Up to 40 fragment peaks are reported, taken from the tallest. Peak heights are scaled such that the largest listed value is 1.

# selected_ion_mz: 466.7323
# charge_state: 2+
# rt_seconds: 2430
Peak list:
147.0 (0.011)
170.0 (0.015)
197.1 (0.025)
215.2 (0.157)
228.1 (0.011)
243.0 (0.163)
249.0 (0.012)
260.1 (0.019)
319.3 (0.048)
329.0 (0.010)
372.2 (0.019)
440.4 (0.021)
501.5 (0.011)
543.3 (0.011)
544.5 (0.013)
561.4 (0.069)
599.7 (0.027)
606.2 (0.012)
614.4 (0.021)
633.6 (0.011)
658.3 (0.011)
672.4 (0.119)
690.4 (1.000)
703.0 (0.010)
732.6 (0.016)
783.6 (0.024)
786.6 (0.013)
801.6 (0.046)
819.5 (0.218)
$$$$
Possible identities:
#1 LEELEDGK, 0.95
PTMs: none | Chemical formula: C39H65N9O17 | Matched intensity: 86% | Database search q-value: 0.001 | Order not shown by the fragments: L4-E5, D6-K8
Assignments:
215.2	a_2
243.0	b_2
319.3	y_3
561.4	y_5
614.4	b_5
672.4	y_6-H2O
690.4	y_6
801.6	y_7-H2O
819.5	y_7

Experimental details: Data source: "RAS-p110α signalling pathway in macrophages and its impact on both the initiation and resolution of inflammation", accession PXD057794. Material from Mus musculus was analysed. Secreted proteins (100 µg) trypsin-digested, desalted on Oasis HLB, nanoACQUITY LC with a 180 min gradient coupled to LTQ Orbitrap XL, positive mode, data-dependent top-5 MS/MS, label-free spectral counting. Sample details: material: culture supernatant (secretome). Protease for the digest: trypsin. Fragment tolerance: 0.5 m/z.